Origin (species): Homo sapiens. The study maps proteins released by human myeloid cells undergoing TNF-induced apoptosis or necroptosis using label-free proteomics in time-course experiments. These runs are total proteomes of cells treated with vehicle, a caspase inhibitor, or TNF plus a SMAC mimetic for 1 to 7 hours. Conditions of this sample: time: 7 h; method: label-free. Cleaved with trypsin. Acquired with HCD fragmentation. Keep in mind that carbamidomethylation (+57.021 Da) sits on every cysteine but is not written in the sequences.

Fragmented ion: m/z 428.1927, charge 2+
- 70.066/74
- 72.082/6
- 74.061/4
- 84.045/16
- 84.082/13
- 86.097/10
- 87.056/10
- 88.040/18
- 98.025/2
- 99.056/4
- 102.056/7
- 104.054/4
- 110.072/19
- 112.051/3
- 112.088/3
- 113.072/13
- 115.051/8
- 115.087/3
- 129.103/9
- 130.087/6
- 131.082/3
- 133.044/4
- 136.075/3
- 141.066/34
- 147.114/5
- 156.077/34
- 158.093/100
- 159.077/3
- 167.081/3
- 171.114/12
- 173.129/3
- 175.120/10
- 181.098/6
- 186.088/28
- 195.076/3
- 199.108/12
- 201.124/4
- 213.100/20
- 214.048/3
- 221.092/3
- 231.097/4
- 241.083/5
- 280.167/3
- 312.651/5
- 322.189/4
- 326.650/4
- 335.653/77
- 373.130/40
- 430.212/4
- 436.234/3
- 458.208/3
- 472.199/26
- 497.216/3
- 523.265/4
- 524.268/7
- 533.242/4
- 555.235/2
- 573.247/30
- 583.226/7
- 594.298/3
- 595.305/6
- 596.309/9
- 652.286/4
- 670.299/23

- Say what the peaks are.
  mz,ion
84.045,immonium Q-NH3
87.056,immonium N
104.054,immonium M
112.088,immonium R-NH3
158.093,a(2)
175.120,y(1)
186.088,b(2)
322.189,y(2)
326.650,y(5)-H2O(2+)
335.653,y(5)(2+)
436.234,y(3)
652.286,y(5)-H2O
670.299,y(5)

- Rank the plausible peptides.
  QGSM[Oxidation]NFR (85%); or none of these (15%)

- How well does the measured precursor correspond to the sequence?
  Compared with the calculated m/z (428.1925), the error amounts to +0.4 ppm.

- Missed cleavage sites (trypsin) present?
  No, none.

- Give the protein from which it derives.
  E3 ubiquitin ligase TRAF3IP2 (TRAF3IP2, O43734), residues 509 to 515.

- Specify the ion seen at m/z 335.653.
  m/z 335.653, ion y(5)(2+), the last 5 residues (SMNFR), charge 2+.